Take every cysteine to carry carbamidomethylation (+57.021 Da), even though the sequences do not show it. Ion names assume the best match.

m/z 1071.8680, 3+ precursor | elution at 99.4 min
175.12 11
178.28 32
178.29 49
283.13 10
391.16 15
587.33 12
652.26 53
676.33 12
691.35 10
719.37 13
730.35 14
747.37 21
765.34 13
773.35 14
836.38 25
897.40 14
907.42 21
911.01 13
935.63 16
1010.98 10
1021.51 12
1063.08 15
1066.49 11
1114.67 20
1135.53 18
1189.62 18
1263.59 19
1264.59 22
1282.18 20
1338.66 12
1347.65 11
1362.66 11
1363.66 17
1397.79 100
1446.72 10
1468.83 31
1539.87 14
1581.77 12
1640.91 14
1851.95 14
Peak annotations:
y5+: 652.26
y7+: 836.38
y11+ M+1: 1264.59
y8+: 907.42
y11+: 1263.59
y10+: 1135.53
y12+ M+1: 1363.66
y6+: 765.34
b14+: 1581.77
y12+: 1362.66
y1+: 175.12
Proposed sequence: DDTILVSIMHVNNEIGVVQDIAAIGEMCR isolated at M+1
Conf.: 0.90
Modifications: only the fixed ones | Chemical formula: C135H226N38O46S3 | Calculated monoisotopic mass: 3211.5676 Da | Intensity explained: 28% | Cleavages seen: 9 of 28 | Source protein: Cysteine desulfurase IscS (iscS, P0A6B9) | Protein's organism: Escherichia coli

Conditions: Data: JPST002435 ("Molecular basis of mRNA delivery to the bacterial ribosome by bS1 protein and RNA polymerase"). Sample species: Escherichia coli. Sample details: fraction: peptide SEC fraction 7. Digest: trypsin. Data were collected with HCD fragmentation on Orbitrap Fusion Lumos.